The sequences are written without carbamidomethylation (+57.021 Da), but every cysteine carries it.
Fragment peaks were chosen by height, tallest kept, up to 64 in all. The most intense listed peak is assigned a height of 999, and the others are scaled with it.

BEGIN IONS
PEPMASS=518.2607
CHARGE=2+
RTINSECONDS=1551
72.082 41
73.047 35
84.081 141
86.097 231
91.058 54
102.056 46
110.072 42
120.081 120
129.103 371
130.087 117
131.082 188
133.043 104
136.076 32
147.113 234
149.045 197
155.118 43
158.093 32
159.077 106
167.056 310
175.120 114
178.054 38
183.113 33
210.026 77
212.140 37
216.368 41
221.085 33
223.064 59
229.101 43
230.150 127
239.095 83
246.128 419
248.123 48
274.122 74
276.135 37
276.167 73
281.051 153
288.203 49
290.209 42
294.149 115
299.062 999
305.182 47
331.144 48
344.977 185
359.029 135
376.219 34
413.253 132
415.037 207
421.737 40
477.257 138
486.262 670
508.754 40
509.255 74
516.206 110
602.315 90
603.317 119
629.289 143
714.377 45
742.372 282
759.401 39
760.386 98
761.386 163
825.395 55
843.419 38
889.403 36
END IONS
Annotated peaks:
- 147.113: y1
- 294.149: y2
- 516.206: b4
- 629.289: b5
- 742.372: b6
- 889.403: b7
- 129.103: y1-H2O
- 130.087: y1-NH3
- 230.150: y2-CH4SO
- 102.056: a1
- 714.377: a6
- 486.262: p-CH4SO++
- 509.255: p-H2O++
- 84.081: imm(K-NH3)
- 86.097: imm(L/I)
Putative IDs:
#1 ERDDLLM[+15.9949]K - 0.99
Mods: oxidation on M7 | Elemental formula: C42H74N12O16S | Monoisotopic mass: 1034.5066 Da | Error: +0.2 ppm | Cleavages seen: 4 of 7 | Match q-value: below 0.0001 | Organism: Ectocarpus siliculosus | Order not fixed by the main ion series: E1-D4
Apparently also in the isolation window: CLGTPEATGK (2+), giving b2 274.122, y3 305.182, b3 331.144, y4 376.219, y6 602.315, y8 760.386

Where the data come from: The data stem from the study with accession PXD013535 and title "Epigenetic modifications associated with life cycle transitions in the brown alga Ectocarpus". Sample organism: Ectocarpus siliculosus. Digestion of the proteins employed trypsin. Run on Q Exactive HF-X, fragmented with HCD.